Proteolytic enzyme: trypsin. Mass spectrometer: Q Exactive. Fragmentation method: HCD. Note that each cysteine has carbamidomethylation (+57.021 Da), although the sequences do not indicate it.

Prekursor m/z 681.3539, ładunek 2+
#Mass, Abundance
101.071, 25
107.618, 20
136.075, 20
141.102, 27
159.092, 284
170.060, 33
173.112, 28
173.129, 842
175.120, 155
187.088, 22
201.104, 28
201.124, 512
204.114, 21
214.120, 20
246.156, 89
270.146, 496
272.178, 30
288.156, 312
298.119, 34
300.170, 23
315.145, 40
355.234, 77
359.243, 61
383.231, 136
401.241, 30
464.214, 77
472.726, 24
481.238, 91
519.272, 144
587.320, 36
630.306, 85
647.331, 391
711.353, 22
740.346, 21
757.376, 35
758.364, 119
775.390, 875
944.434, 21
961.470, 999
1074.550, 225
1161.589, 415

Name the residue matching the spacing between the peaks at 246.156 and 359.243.
Peak-to-peak difference 113.087; matches leucine or isoleucine (L/I), residue mass 113.084.

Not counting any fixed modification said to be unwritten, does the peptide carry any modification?
No reportable modification.

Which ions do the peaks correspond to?
175.120	y1 +R
246.156	y2 +A
359.243	y3 +L
519.272	y4 +C
647.331	y5 +Q
775.390	y6 +Q
961.470	y7 +W
481.238	y7^2
1074.550	y8 +L
1161.589	y9 +S
201.124	b2 +SL
288.156	b3 +S
401.241	b4 +L
587.320	b5 +W
630.306	y5-NH3
758.364	y6-NH3
944.434	y7-NH3
472.726	y7-NH3^2
270.146	b3-H2O
383.231	b4-H2O
173.129	a2
272.178	int(LW-CO)
300.170	int(LW)
315.145	int(WQ)
101.071	imm Q
159.092	imm W

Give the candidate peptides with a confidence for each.
SLSLWQQCLAR [confident]

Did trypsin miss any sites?
No missed cleavages.